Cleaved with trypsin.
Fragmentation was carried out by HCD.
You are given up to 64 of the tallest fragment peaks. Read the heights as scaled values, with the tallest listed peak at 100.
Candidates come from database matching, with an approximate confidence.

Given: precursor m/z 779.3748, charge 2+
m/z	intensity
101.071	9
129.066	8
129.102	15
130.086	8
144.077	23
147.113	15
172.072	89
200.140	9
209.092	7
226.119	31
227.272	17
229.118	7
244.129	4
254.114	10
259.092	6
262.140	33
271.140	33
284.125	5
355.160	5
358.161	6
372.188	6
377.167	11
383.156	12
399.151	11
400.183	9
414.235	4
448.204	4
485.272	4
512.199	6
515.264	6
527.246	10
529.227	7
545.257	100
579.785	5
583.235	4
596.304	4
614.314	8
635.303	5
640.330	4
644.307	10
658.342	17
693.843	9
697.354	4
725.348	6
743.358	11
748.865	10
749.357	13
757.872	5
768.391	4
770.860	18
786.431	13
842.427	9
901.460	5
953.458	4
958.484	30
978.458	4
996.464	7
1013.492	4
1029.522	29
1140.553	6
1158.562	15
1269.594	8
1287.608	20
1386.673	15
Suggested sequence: [Carbamyl]-QVEEAGDKLPADDK
Confidence in the match: likely
Neutral mass: 1556.735 Da
Fragment annotation: imm Q = 101.071; AG internal = 129.066; y(1)-H2O = 129.102; y(1)-NH3 = 130.086; a(1) = 144.077; y(1) = 147.113; b(1) = 172.072; VE internal = 229.118; y(2)-H2O = 244.129; b(2)-NH3 = 254.114; EE internal = 259.092; y(2) = 262.140; b(2) = 271.140; PAD internal = 284.125; VEE internal = 358.161; a(3) = 372.188; y(3) = 377.167; b(3)-NH3 = 383.156; PADD internal = 399.151; b(3) = 400.183; GDKL internal = 414.235; y(4) = 448.204; b(4)-NH3 = 512.199; y(10)++ = 515.264; y(5)-H2O = 527.246; b(4) = 529.227; y(5) = 545.257; y(11)++ = 579.785; b(5)-NH3 = 583.235; y(12)-H2O++ = 635.303; y(6)-H2O = 640.330; y(12)++ = 644.307; y(6) = 658.342; y(13)++ = 693.843; prec-NH3++ = 770.860; y(7) = 786.431; y(8) = 901.460; y(9) = 958.484; b(9)-NH3 = 996.464; b(9) = 1013.492; y(10) = 1029.522; y(11)-H2O = 1140.553; y(11) = 1158.562; y(12)-H2O = 1269.594; y(12) = 1287.608; y(13) = 1386.673